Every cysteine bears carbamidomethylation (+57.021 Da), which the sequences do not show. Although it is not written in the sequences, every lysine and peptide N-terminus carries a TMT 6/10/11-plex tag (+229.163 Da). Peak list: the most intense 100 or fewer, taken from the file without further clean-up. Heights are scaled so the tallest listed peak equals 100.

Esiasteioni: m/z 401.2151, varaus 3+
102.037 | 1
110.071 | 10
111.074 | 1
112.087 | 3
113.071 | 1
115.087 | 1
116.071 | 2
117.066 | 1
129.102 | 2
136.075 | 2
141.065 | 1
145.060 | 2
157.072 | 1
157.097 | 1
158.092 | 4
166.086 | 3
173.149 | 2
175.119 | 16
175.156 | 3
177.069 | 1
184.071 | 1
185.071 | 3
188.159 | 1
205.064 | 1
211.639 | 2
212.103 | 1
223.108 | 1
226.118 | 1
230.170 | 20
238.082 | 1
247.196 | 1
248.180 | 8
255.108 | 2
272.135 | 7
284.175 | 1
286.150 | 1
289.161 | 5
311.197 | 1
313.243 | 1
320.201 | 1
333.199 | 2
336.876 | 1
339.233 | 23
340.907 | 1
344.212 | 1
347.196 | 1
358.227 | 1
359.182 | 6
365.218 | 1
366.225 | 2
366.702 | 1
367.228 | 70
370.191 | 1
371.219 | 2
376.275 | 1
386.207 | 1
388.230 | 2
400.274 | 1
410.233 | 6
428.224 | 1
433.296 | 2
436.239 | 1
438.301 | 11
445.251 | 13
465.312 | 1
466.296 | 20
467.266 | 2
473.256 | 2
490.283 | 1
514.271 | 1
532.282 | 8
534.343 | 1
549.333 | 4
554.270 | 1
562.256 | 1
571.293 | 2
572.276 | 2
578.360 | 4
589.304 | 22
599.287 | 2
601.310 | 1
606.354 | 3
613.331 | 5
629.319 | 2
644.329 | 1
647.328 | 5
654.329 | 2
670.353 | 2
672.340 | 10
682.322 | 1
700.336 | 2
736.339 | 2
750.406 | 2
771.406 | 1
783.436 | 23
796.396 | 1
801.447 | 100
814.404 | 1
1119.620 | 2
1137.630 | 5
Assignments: immonium H 110.071; immonium H M+1 111.074; immonium R-NH3 112.087; GS-CO internal 117.066; GV-CO internal 129.102; GS internal 145.060; GV internal 157.097; y1-NH3 158.092; y1 175.119; M(+15.99)G-CO internal 177.069; M(+15.99)G internal 205.064; whole tag 230.170; y2-NH3 272.135; y6-H2O++ 286.150; y2 289.161; a1 339.233; b1 367.228; b5-H2O++ 370.191; y3 388.230; y4-NH3 428.224; a2 438.301; y4 445.251; b2 466.296; y5 532.282; b3-CH4SO 549.333; y6-H2O 571.293; y6-NH3 572.276; y6 589.304; b4-CH4SO 606.354; b3 613.331; b4 670.353; y7-CH4SO 672.340; y7 736.339; b6-CH4SO 750.406; y8-CH4SO 771.406; b6-H2O 796.396; b6 814.404
Best match: HVM(+15.99)GSGVNR
Assignment confidence: 0.99
Molecular formula: C46[13C]4H85N16[15N]O15S
Intensity explained: 55%
Protein's organism: Nematostella vectensis
Neutral mass: 1200.623 Da

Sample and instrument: The sample is from Nematostella vectensis. The digest was prepared with trypsin. The instrument was Q Exactive.